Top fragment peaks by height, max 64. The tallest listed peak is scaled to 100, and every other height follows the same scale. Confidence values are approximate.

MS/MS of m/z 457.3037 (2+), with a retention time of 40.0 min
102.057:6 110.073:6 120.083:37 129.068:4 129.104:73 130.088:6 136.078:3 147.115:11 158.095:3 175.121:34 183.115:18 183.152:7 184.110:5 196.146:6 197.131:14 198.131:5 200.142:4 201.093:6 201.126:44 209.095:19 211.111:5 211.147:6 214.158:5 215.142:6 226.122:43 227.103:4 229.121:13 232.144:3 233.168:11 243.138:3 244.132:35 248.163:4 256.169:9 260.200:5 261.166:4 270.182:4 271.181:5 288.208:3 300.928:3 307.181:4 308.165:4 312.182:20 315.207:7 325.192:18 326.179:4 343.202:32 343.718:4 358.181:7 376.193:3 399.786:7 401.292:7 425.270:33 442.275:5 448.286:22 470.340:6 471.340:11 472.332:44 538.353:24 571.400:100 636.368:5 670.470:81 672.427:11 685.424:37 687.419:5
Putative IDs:
1. DKVVALLR [secure, 99%]
Molecular formula: C41H76N12O11
Theoretical neutral mass: 912.5757 Da
Intensity explained: 44%
Bonds covered: 7 of 7
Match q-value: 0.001
Protein: Acyl-CoA synthetase FdrA (fdrA, A0AAW9K6I9)
Order taken from the database: none
Peak labels:
| m/z | ion |
|---|---|
| 175.121 | y1 |
| 288.208 | y2 |
| 401.292 | y3 |
| 472.332 | y4 |
| 571.400 | y5 |
| 670.470 | y6 |
| 399.786 | y7 2+ |
| 244.132 | b2 |
| 343.202 | b3 |
| 442.275 | b4 |
| 158.095 | y1-NH3 |
| 271.181 | y2-NH3 |
| 226.122 | b2-H2O |
| 227.103 | b2-NH3 |
| 325.192 | b3-H2O |
| 326.179 | b3-NH3 |
| 315.207 | a3 |
| 270.182 | int(VVA) |

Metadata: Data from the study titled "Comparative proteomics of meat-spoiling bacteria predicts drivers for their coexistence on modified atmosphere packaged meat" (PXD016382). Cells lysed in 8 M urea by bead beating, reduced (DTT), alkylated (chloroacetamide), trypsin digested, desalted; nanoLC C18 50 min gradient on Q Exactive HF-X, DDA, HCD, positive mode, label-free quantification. Protein digestion was performed with trypsin. MS instrument: Q Exactive HF-X | fragmentation: HCD.